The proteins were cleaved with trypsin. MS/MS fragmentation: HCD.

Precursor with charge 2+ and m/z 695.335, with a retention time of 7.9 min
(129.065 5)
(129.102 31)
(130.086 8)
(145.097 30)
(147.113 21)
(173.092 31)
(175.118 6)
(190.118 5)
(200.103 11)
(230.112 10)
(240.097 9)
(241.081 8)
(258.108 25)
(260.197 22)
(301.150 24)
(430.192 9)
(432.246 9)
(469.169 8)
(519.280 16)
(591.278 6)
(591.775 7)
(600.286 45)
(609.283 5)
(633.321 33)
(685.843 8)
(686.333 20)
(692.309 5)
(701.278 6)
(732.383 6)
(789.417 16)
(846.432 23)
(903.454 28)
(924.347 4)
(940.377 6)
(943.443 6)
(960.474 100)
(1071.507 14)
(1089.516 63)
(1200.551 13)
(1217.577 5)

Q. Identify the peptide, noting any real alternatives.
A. TAQEGGGGVNSGDIK
Probability correct: 99%
Other candidates: none

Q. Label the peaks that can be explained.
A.
147.11 y1+
260.20 y2+
432.25 y4+
519.28 y5+
633.32 y6+
732.38 y7+
789.42 y8+
846.43 y9+
903.45 y10+
960.47 y11+
1089.52 y12+
1217.58 y13+
173.09 b2+
301.15 b3+
430.19 b4+
129.10 y1-H2O+
130.09 y1-NH3+
943.44 y11-NH3+
1071.51 y12-H2O+
1200.55 y13-NH3+
600.29 y13-H2O++
145.10 a2+
686.33 precursor-H2O++
200.10 AQ internal
230.11 QE-CO internal
240.10 QE-H2O internal
258.11 QE internal

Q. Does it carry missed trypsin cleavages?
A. No missed sites.

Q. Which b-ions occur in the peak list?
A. b2, b3 and b4.